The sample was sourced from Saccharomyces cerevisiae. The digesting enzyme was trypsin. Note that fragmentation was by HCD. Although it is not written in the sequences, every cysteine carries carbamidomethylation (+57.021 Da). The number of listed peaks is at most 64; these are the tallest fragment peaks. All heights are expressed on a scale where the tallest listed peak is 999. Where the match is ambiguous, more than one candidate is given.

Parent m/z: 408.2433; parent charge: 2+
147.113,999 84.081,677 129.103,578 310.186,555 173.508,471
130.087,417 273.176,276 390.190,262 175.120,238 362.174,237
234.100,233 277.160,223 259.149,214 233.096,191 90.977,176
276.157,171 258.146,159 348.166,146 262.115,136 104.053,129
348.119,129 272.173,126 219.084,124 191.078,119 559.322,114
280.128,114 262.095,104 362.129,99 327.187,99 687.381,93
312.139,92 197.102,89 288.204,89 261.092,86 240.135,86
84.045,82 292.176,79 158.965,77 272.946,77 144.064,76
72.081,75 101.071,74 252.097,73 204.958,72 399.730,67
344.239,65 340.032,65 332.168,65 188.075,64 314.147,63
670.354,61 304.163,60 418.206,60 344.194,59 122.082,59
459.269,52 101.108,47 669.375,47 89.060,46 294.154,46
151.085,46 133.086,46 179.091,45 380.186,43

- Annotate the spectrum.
  m/z 147.11: y1 +K
m/z 559.32: y5
m/z 687.38: y6 +Q
m/z 344.19: y6(2+)
m/z 669.38: b6
m/z 129.10: y1-H2O
m/z 130.09: y1-NH3
m/z 670.35: y6-NH3
m/z 240.14: b2-NH3
m/z 310.19: b3-H2O
m/z 101.11: a1
m/z 399.73: p-NH3(2+)
m/z 314.15: internal-QAN
m/z 72.08: immonium V
m/z 84.05: immonium Q-NH3
m/z 84.08: immonium K-NH3
m/z 101.07: immonium Q

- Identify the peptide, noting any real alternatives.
  * KQANQVK	fairly confident

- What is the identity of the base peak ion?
  m/z 147.113 corresponds to y1, i.e. the last residue (K), charge 1+.

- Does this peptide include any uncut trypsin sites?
  1, located after K1.

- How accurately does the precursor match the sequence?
  Calc. m/z 408.2403, error +7.3 ppm.